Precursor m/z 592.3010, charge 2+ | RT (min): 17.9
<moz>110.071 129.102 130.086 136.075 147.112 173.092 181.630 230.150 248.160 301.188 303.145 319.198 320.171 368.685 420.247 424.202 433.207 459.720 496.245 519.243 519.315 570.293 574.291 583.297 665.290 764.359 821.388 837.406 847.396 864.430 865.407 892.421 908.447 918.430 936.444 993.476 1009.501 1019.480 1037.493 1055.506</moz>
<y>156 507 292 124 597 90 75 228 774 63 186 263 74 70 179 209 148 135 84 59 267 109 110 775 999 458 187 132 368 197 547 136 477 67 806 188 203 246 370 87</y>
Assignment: YRTEDVTATK
Confidence in the match: 99%
Monoisotopic mass: 1182.5881 Da; Precursor mass error: -0.5 ppm; Share of listed intensity explained: 89%; Backbone bonds with an ion: 6 of 9; Measured neutral mass: 1182.587 Da; Order not shown by the fragments: Y1-R2, T3-D5
Annotated peaks: 147.11: y1; 248.16: y2; 319.20: y3; 420.25: y4; 519.32: y5; 864.43: y8; 320.17: b2; 665.29: b5; 764.36: b6; 865.41: b7; 433.21: b7(2+); 936.44: b8; 1037.49: b9; 129.10: y1-18; 130.09: y1-17; 230.15: y2-18; 301.19: y3-18; 303.15: b2-17; 847.40: b7-18; 424.20: b7-18(2+); 918.43: b8-18; 459.72: b8-18(2+); 1019.48: b9-18; 837.41: a7; 908.45: a8; 1009.50: a9; 583.30: p-18(2+); 173.09: internal TA; 136.08: imm. Y

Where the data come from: organism=Arabidopsis thaliana. Sample details: genotype: DCS3 overexpression (HA tag); treatment: immunoprecipitation bait DCS3 (HA tag). The sample was digested using trypsin. Acquisition details: instrument Orbitrap Fusion, fragmentation HCD.